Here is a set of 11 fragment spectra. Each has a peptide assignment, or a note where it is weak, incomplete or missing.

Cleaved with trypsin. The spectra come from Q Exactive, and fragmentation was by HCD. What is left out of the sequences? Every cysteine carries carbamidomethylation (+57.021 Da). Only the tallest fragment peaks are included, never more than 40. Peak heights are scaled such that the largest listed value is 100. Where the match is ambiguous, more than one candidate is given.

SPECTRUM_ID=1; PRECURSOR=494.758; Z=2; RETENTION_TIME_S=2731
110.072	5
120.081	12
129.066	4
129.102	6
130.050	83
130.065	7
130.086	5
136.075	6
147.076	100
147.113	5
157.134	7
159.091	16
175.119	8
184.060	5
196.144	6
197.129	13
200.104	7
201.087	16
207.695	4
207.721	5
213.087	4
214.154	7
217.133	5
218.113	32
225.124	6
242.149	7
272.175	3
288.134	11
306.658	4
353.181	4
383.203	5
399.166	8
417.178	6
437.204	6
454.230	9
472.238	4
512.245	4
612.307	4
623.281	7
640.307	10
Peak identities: y(1) +Q = 147.08, y(2) +A = 218.11, b(2) +QI = 242.15, b(4) +ET = 472.24, y(1)-18 = 129.07, y(1)-17 = 130.05, y(2)-18 = 200.10, y(2)-17 = 201.09, b(2)-17 = 225.12, b(3)-18 = 353.18, b(4)-18 = 454.23, b(5)-18 = 640.31, a(2) = 214.15, TW internal = 288.13, ETW-18 internal = 399.17, ETW internal = 417.18, imm. W = 159.09
Possible sequences: {"QIETWLAQ": 0.80}

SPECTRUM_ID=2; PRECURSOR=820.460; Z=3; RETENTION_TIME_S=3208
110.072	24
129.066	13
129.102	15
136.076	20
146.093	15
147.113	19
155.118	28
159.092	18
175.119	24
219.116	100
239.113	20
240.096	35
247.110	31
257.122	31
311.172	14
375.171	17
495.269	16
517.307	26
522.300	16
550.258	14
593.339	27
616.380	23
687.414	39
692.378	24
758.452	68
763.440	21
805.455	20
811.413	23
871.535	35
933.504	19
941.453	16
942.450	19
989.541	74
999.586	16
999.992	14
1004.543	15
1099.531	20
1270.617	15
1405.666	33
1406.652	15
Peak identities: y(1) +R = 175.12, y(4) +TLQ = 517.31, y(5) +V = 616.38, y(6) +A = 687.41, y(7) +A = 758.45, y(8) +L = 871.54, y(9) +Q = 999.59, b(6) = 692.38, b(7) +L = 805.46, b(8) +Q = 933.50, b(9) +A = 1004.54, imm. H = 110.07
Possible sequences: {"ELHAQLLQAQAEQQLAAVTLQR": 0.90}

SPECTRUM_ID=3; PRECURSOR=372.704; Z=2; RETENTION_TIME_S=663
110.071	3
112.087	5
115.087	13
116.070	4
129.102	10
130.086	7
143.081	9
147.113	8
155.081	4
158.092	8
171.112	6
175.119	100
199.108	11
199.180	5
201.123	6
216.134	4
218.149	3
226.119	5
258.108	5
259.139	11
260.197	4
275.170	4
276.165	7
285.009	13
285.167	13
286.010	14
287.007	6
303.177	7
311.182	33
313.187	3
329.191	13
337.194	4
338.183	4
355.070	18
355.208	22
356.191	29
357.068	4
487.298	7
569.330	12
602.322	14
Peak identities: y(1) +R = 175.12, y(3) +GA = 303.18, y(5) +LA = 487.30, y(6) +D = 602.32, b(2) +AA = 143.08, b(3) +D = 258.11, y(1)-17 = 158.09, y(3)-18 = 285.17, a(2) = 115.09, LAGA internal = 313.19, imm. R-17 = 112.09
Possible sequences: {"AADLAGAR": 0.35}

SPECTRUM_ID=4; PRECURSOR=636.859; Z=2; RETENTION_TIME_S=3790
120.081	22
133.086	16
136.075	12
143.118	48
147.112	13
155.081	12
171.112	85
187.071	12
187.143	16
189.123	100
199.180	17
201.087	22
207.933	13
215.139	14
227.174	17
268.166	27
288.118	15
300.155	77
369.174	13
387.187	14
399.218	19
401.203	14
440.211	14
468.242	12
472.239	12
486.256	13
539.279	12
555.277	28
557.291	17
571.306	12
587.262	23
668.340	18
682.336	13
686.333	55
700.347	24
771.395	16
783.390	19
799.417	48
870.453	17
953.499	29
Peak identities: y(2) +LG = 189.12, b(2) +VA = 171.11, b(3) +E = 300.16, b(4) +V = 399.22, b(5) +S = 486.26, b(6) +A = 557.29, b(7) +E = 686.33, b(8) +L = 799.42, b(9) +A = 870.45, b(5)-18 = 468.24, b(6)-18 = 539.28, b(10)-18 = 953.50, a(2) = 143.12, TI-28 internal = 187.14, IL-28 internal = 199.18, AE internal = 201.09, TI internal = 215.14, IL internal = 227.17, SAE internal = 288.12, AEVS internal = 387.19, SAEL internal = 401.20
Possible sequences: {"VAEVSAELATILG": 0.98}

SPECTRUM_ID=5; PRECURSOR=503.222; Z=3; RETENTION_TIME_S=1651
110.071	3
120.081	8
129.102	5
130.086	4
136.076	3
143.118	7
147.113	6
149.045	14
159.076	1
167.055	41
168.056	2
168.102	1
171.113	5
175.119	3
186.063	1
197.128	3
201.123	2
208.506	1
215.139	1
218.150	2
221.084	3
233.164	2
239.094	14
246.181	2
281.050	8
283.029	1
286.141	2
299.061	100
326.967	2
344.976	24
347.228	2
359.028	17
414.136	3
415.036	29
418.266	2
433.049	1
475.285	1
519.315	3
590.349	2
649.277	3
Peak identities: -
Possible sequences: unknown

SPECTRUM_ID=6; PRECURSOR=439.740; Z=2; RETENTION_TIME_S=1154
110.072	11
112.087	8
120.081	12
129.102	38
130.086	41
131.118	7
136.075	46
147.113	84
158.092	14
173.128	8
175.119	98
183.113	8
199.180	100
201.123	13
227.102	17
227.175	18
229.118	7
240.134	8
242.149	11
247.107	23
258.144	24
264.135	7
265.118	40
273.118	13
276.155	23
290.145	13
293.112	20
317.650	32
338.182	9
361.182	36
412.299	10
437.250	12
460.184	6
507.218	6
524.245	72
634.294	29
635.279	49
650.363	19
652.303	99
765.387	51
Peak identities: y(1) +R = 175.12, y(2) +D = 290.15, y(3) +A = 361.18, y(4) +Y = 524.25, y(5) +Q = 652.30, y(6) +L = 765.39, b(2) +LL = 227.18, y(1)-17 = 158.09, y(2)-17 = 273.12, y(4)-17 = 507.22, y(5)-18 = 634.29, y(5)-17 = 635.28, y(5)-18^2+ = 317.65, a(2) = 199.18, LQ internal = 242.15, imm. R-17 = 112.09, imm. Y = 136.08
Possible sequences: {"LLQYADR": 0.98}

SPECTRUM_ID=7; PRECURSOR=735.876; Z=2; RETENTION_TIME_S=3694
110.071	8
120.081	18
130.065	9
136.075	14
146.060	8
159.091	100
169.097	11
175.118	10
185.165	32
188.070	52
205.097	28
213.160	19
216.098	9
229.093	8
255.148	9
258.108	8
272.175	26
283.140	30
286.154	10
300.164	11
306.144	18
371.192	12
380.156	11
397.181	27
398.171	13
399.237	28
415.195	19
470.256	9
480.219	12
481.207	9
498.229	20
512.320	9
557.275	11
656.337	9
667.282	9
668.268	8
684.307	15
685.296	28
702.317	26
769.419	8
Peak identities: -
Possible sequences: no reliable match

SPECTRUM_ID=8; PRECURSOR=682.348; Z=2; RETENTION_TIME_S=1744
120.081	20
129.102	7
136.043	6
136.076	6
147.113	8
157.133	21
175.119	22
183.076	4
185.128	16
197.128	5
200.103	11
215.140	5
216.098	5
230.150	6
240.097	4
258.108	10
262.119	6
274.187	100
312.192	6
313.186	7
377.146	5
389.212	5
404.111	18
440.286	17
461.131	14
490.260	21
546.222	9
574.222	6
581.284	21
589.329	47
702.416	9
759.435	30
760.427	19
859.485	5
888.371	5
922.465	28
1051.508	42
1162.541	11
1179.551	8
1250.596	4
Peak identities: y(1) +K = 147.11, y(7) = 760.43, y(8) +V = 859.49, b(2) +FN = 262.12, b(3) +D = 377.15, y(1)-18 = 129.10, imm. F = 120.08
Possible sequences: {"FNDQVGENTLVK": 0.85}

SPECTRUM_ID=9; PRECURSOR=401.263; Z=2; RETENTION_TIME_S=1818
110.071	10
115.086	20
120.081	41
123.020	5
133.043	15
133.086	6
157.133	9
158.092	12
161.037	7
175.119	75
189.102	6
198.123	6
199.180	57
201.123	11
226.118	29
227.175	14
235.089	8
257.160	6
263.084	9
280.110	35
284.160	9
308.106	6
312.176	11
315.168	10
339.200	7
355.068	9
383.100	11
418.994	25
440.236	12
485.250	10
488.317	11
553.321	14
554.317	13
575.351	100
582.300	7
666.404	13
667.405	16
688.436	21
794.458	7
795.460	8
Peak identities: y(1) +R = 175.12, y(4) +TLV = 488.32, y(5) +S = 575.35, y(6) +L = 688.44, b(2) +LL = 227.18, y(1)-17 = 158.09, y(2)-17 = 257.16, a(2) = 199.18, LS internal = 201.12
Possible sequences: {"LLSTLVR": 0.80}

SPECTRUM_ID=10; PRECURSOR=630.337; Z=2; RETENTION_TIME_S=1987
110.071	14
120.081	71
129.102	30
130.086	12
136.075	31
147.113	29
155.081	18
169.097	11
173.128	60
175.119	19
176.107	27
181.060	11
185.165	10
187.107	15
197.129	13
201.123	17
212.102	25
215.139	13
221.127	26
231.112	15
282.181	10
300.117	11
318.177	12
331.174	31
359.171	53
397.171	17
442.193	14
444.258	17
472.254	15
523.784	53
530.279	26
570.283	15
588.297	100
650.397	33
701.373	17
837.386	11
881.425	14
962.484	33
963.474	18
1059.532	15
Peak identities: y(1) +K = 147.11, y(5) = 588.30, y(6) +I = 701.37, y(9) +GGF = 962.48, y(10) +P = 1059.53, y(10)^2+ = 530.28, b(2) +TV = 201.12, y(1)-18 = 129.10, y(1)-17 = 130.09, y(5)-18 = 570.28, a(2) = 173.13, PG internal = 155.08, VP internal = 197.13, PGG internal = 212.10, GFI internal = 318.18, PGGF internal = 359.17, PTQD internal = 442.19, PGGFI internal = 472.25, imm. F = 120.08
Possible sequences: {"TVPGGFIPTQDK": 0.85}

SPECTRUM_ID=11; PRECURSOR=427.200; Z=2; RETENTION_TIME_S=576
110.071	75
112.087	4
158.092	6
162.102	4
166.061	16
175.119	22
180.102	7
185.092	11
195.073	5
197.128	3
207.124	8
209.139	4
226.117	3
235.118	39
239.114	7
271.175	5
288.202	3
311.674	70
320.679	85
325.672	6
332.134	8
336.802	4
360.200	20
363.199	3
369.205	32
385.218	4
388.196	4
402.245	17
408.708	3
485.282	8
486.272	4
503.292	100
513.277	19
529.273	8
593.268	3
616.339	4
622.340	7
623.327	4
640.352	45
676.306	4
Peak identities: -
Possible sequences: no confident match